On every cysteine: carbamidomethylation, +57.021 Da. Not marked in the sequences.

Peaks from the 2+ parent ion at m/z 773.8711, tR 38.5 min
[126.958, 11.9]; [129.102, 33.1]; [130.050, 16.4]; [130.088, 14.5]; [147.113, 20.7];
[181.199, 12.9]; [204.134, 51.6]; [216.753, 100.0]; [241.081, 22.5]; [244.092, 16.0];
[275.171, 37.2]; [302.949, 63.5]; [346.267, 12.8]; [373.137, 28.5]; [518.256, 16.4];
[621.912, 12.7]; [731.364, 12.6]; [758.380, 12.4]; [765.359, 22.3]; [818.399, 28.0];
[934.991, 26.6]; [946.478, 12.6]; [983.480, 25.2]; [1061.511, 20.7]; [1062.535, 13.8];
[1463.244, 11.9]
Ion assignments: y1+ 147.113 | y2+ 204.134 | y3+ 275.171 | y5+ 518.256 | y7+ 731.364 | y8+ 818.399 | y10+ 1061.511 | b1+ 130.050 | b3+ 373.137 | y1-H2O+ 129.102 | y1-NH3+ 130.088 | b2-H2O+ 241.081 | prec-NH3++ 765.359 | int. EN 244.092
Putative IDs:
1. [Acetyl]-SENLDKSNVNEAGK, near certain
Modifications: acetylation on the N-terminus; Formula: C62H103N19O27; Monoisotopic mass: 1545.7271 Da; Mass error: +0.4 ppm; Share of listed intensity explained: 52%; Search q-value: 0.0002; Organism: Homo sapiens

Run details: The material is from Homo sapiens. Digested with trypsin. The fragmentation method was HCD, and the measurements were made on Q Exactive HF.